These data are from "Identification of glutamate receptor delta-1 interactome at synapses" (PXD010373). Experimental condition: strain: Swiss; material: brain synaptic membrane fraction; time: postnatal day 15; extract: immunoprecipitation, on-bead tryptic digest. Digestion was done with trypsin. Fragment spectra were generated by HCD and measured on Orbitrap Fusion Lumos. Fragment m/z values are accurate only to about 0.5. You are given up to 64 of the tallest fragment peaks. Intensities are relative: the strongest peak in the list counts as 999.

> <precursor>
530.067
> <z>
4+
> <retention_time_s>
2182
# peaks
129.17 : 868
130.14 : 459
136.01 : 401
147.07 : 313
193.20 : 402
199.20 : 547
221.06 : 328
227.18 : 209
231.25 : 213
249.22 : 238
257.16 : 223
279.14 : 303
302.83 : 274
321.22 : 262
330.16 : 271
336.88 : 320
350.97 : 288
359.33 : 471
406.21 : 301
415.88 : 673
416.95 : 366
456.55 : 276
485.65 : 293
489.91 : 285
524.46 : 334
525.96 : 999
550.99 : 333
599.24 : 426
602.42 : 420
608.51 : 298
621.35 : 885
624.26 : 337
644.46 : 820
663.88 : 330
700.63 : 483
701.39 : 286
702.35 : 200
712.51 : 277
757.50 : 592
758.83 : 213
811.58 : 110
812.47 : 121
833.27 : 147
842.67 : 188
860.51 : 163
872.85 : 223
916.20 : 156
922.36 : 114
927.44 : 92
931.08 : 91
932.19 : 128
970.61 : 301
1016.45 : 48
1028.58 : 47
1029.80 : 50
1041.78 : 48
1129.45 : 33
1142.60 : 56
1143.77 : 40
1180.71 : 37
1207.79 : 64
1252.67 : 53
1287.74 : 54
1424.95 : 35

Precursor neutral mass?
It comes to 2116.239 Da, via (m/z − 1.00728) × 4.

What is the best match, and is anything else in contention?
KKPIHLISSSDRPGLDLLK
ID confidence: very high
Also possible: -

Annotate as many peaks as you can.
129.17 (b2++ or y1-H2O+); 147.07 (y1+); 257.16 (b2+); 302.83 (b5++); 359.33 (b6++); 415.88 (b7++); 456.55 (y8++); 525.96 (precursor-H2O++++); 550.99 (y15+++); 621.35 (y17+++); 644.46 (y12++); 663.88 (y18+++); 757.50 (y14++); 758.83 (b14++); 812.47 (b7-H2O+); 872.85 (b16++); 931.08 (y17++); 1287.74 (y12+)

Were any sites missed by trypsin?
1 altogether: after K1.

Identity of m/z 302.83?
The peak at m/z 302.83 is the ion b5++, which here means the first 5 residues (KKPIH), charge 2+.

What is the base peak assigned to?
Identity of m/z 525.96: precursor-H2O++++ - the whole peptide after loss of water.